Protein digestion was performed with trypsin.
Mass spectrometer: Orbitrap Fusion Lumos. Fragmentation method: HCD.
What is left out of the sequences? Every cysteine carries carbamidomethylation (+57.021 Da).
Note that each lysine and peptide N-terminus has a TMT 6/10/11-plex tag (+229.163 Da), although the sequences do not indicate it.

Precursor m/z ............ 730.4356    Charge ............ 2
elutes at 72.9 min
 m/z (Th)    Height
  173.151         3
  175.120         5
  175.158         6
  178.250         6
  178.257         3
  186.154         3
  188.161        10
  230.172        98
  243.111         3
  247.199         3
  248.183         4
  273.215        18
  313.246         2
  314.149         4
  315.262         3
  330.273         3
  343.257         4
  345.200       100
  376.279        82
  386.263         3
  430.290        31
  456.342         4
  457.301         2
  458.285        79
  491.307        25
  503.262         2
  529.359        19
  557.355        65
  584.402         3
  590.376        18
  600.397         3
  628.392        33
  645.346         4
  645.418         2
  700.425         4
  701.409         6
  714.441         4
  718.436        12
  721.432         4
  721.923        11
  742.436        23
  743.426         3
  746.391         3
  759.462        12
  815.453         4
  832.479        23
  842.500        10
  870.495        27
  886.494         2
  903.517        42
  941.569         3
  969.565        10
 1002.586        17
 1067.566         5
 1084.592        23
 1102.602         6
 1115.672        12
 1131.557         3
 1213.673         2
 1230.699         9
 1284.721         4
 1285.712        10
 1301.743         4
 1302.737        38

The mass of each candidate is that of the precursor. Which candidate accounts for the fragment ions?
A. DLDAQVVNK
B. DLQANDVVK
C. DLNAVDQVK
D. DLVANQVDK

D, that is, DLVANQVDK. Totals of matched b and y ions: 6 for A, 6 for B, 8 for C and 16 for D.

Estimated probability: 0.99
Identified fragments: 230.17 -> tag ion; 243.11 -> int(NQ); 314.15 -> int(ANQ); 345.20 -> b1; 376.28 -> y1; 430.29 -> a2; 458.29 -> b2; 491.31 -> y2; 529.36 -> a3; 557.36 -> b3; 590.38 -> y3; 600.40 -> a4; 628.39 -> b4; 700.43 -> y4-H2O; 701.41 -> y4-NH3; 714.44 -> a5; 718.44 -> y4; 721.43 -> precursor-H2O++; 721.92 -> precursor-NH3++; 742.44 -> b5; 815.45 -> y5-NH3; 832.48 -> y5; 842.50 -> a6; 870.50 -> b6; 886.49 -> y6-NH3; 903.52 -> y6; 941.57 -> a7; 969.57 -> b7; 1002.59 -> y7; 1067.57 -> b8-NH3; 1084.59 -> b8; 1115.67 -> y8